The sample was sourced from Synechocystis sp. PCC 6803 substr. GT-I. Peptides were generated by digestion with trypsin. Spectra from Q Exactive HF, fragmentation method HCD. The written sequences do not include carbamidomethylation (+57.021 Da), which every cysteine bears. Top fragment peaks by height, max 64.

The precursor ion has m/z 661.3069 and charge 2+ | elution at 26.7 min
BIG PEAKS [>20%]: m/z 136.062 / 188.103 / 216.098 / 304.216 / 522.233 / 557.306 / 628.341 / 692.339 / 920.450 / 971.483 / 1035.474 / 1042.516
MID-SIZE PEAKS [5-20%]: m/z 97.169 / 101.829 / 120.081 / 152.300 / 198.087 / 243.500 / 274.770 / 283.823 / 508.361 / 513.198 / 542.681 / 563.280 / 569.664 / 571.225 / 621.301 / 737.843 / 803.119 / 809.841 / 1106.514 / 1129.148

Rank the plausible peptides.
NTADQ[Deamidated]VAVEAM[Oxidation]R (95%)

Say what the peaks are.
188.10 is a2, 198.09 is b2-H2O, 216.10 is b2, 513.20 is b5-H2O, 522.23 is y4, 557.31 is y5-CH4SO, 621.30 is y5, 628.34 is y6-CH4SO, 692.34 is y6, 920.45 is y8, 971.48 is y9-CH4SO, 1035.47 is y9, 1042.52 is y10-CH4SO, 1106.51 is y10

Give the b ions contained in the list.
b2.

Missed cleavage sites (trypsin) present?
No.